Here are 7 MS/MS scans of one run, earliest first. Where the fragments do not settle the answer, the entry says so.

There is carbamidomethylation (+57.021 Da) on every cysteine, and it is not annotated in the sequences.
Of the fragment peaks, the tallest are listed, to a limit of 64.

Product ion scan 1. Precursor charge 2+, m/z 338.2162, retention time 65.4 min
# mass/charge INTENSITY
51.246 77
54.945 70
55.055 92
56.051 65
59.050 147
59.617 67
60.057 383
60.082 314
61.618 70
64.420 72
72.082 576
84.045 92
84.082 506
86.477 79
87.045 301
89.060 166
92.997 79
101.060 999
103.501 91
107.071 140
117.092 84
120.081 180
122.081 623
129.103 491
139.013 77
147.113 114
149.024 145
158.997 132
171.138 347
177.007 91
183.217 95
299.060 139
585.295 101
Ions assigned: -
Top hit: unidentified

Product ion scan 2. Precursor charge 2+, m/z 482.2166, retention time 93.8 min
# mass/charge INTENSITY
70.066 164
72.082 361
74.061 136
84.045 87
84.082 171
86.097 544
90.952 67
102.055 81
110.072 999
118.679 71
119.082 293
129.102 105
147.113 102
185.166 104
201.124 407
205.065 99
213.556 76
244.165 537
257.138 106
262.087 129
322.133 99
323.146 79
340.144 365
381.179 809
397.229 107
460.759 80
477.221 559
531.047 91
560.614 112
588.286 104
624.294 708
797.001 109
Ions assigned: -
Top hit: unknown

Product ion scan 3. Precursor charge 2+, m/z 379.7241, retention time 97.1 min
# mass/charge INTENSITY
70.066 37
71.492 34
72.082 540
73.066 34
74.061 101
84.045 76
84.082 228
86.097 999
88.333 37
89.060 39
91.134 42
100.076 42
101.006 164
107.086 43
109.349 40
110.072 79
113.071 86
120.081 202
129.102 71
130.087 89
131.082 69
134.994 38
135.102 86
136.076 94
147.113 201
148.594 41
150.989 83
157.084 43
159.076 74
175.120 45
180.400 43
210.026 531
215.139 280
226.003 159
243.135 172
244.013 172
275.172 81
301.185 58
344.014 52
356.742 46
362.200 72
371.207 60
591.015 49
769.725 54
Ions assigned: -
Top hit: unknown

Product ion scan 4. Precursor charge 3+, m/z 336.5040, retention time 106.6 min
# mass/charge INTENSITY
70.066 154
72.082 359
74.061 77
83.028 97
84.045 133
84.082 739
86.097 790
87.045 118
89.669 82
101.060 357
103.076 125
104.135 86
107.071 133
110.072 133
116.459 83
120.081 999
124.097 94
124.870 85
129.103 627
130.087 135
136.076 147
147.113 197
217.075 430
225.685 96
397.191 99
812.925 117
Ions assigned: -
Top hit: no peptide assigned

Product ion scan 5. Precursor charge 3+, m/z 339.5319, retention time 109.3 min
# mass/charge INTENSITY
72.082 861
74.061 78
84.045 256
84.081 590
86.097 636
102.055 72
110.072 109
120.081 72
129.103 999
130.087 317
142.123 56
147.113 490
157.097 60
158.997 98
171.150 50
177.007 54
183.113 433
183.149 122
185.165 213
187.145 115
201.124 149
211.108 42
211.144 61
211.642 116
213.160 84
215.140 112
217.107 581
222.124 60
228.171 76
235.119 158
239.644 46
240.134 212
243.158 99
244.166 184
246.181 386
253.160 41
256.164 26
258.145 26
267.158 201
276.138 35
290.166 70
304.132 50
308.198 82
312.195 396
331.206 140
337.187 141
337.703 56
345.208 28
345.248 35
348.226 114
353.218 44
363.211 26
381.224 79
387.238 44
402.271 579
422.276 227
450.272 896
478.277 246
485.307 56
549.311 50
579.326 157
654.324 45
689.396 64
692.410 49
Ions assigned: 129.103 (y1-H2O) | 450.272 (b4-H2O) | 72.082 (V immonium) | 86.097 (L/I immonium) | 84.081 (K-NH3 immonium) | 402.271 (y4) | 147.113 (y1) | 246.181 (y2) | 130.087 (y1-NH3) | 84.045 (E-H2O immonium) | 240.134 (b2-H2O) | 337.187 (b3-H2O) | 183.149 (PL-CO internal) | 74.061 (y1^2) | 228.171 (y2-H2O) | 102.055 (a1) | 211.144 (PL internal) | 157.097 (GV internal) | 485.307 (y5-CH4SO) | 304.132 (M[+15.9949]GV internal) | 549.311 (y5) | 654.324 (b6-H2O) | 345.248 (y3) | 256.164 (GVV internal) | 258.145 (b2)
Top hit: EKPLM[+15.9949]GVVK (probable)
Modified residues: oxidation on M5
Share of listed intensity explained: 59%

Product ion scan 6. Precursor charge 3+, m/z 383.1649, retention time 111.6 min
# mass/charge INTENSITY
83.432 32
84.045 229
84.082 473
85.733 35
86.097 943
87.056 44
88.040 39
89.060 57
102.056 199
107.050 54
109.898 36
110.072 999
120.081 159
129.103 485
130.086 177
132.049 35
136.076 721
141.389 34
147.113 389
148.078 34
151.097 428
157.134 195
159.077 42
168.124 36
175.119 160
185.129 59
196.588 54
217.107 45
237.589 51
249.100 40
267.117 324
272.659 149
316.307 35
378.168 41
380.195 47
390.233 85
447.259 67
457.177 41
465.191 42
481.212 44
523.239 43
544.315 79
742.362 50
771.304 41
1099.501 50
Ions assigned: -
Top hit: unassigned

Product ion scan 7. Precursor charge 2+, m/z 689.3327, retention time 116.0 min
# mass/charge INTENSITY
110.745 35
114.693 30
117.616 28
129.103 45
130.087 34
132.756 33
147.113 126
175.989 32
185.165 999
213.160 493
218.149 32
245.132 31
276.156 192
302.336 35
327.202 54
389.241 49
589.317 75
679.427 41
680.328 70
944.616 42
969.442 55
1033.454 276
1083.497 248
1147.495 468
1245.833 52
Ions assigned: -
Top hit: no confident match

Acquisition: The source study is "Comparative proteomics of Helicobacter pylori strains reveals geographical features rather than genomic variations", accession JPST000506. Sample details: organism: Helicobacter pylori. The digestion used trypsin.